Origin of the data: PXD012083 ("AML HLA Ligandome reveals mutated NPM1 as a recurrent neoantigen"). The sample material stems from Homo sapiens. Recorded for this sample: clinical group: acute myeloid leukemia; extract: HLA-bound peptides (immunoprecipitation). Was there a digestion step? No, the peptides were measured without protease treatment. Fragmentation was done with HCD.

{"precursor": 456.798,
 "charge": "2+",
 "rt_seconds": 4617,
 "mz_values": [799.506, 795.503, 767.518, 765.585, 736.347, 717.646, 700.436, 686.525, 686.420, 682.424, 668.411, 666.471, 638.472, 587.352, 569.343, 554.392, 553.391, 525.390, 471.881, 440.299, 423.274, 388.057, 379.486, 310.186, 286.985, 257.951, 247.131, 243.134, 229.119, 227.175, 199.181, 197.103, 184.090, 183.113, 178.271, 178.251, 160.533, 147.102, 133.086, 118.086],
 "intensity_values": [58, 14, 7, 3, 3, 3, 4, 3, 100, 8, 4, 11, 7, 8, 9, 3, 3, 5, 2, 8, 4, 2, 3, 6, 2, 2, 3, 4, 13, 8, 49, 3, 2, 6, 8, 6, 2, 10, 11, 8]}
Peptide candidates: {"IIGRLLEV": "very strong"}
Elemental formula: C42H77N11O11
Calculated mass: 911.5804 Da
Intensity explained: 74%
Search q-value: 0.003
Species: Homo sapiens
Observed mass: 911.581 Da
Marked peaks: y1 +V 118.086, y2 +E 247.131, y6 686.420, y7 +I 799.506, b2 +II 227.175, b4 +GR 440.299, b5 +L 553.391, b6 +L 666.471, b7 +E 795.503, y2-H2O 229.119, y6-H2O 668.411, b4-NH3 423.274, a2 199.181, a5 525.390, a6 638.472, a7 767.518, LE internal 243.134